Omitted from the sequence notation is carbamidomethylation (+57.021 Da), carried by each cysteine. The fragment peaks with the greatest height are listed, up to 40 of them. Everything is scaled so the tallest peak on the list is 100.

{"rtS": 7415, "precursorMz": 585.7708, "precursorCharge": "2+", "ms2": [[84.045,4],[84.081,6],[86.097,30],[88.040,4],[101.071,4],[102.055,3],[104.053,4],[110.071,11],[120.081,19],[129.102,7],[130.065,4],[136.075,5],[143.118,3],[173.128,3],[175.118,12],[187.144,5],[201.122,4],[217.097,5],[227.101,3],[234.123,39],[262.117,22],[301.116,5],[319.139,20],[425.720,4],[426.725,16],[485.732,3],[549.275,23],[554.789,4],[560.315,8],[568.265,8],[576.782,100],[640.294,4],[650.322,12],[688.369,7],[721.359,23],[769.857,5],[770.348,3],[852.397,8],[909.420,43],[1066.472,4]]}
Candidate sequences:
1. NFGMATPGGYR: 99%
Modifications: none
Chemical formula: C51H75N15O15S
Calculated monoisotopic mass: 1169.5288 Da
Precursor mass error: -1.5 ppm
Matched intensity: 46%
Backbone bonds with an ion: 6 of 10
Order taken from the database: N1-F2, P7-Y10
Peak assignments:
175.118  y1
549.275  y5
650.322  y6
721.359  y7
852.397  y8
909.420  y9
262.117  b2
319.139  b3
234.123  a2
104.053  Imm-M
120.081  Imm-F
136.075  Imm-Y

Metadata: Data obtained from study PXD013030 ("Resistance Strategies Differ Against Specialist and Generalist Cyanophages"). Recorded for this sample: organism: Synechococcus; treatment: cyanophage infection. For digestion, trypsin was used. Spectra were recorded on Q Exactive using HCD fragmentation.